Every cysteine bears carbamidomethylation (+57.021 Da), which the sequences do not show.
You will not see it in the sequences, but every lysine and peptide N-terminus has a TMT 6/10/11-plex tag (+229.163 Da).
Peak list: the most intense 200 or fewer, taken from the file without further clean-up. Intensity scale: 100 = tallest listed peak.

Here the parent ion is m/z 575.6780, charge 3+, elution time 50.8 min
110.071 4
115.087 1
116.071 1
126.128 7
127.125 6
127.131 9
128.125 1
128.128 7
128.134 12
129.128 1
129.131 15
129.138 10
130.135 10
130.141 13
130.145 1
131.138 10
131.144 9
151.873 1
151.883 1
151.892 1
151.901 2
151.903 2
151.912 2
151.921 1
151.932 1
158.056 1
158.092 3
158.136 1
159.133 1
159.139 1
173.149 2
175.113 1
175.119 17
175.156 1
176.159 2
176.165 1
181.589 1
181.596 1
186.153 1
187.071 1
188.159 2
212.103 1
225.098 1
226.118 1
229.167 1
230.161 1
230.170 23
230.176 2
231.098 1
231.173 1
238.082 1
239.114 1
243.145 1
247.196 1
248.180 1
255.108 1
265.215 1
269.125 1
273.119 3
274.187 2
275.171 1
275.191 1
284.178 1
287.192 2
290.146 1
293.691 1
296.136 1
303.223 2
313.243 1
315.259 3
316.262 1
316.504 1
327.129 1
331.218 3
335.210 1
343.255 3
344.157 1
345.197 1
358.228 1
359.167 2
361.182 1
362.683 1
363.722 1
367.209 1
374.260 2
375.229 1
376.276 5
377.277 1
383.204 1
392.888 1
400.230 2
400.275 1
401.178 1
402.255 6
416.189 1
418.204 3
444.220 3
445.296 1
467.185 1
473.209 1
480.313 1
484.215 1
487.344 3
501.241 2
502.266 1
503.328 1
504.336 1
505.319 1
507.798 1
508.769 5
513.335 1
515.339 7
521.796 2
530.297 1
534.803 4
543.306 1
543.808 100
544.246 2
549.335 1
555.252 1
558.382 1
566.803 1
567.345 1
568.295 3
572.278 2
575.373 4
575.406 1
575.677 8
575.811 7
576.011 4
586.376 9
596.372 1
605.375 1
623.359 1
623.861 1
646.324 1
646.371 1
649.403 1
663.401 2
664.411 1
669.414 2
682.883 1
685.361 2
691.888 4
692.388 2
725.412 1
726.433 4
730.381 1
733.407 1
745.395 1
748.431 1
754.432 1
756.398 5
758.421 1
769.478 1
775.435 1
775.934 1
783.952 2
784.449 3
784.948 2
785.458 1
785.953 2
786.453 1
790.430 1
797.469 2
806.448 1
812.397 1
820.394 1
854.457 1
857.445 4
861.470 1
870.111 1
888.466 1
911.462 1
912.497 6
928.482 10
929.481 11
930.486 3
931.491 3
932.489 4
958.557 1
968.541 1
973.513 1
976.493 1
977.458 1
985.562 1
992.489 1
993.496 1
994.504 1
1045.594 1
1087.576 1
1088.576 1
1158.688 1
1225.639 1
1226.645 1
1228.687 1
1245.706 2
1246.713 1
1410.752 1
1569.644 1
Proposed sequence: IHSLSSNKPQR (0.70)
Precursor neutral mass: 1724.012 Da
Peak labels: 175.119 = y1 +R, 400.230 = y3 +PQ, 958.557 = y6 +SNK, 1045.594 = y7 +S, 1158.688 = y8 +L, 1245.706 = y9 +S, 623.359 = y9++, 691.888 = y10++ +H, 343.255 = b1 +I, 480.313 = b2 +H, 567.345 = b3 +S, 284.178 = b3++, 968.541 = b7, 663.401 = b8++ +K, 158.092 = y1-NH3, 383.204 = y3-NH3, 1228.687 = y9-NH3, 682.883 = y10-H2O++, 549.335 = b3-H2O, 275.171 = b3-H2O++, 375.229 = b5-H2O++, 315.259 = a1, 575.677 = precursor+++, 110.071 = imm H, 230.170 = tag ion, 126.128 = tag reporter, 127.125 = tag reporter, 127.131 = tag reporter, 128.125 = tag reporter, 128.128 = tag reporter, 128.134 = tag reporter, 129.128 = tag reporter, 129.131 = tag reporter, 129.138 = tag reporter, 130.135 = tag reporter, 130.141 = tag reporter, 130.145 = tag reporter, 131.138 = tag reporter, 131.144 = tag reporter, 231.173 = tag ion isotope, 316.262 = a1 isotope, 576.011 = precursor+++ isotope, 623.861 = y9++ isotope, 692.388 = y10++ isotope, 1246.713 = y9 isotope
Probable co-eluting peptide: TALAM[Oxidation]GADR (2+, m/z 575.81): 290.146 = y2, 361.182 = y3, 402.255 = b2, 418.204 = y4, 515.339 = b3, 586.376 = b4, 733.407 = b5, 790.430 = b6, 820.394 = y8, 861.470 = b7, 976.493 = b8

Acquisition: The sample was taken from Sus scrofa domesticus. Experimental condition: material: lung tissue; tmt mix: control and hydrogen sulfide inhalation lung samples; fraction: fraction 4. The digesting enzyme was trypsin. The measurements used Orbitrap Fusion Lumos as the mass spectrometer and HCD for fragmentation.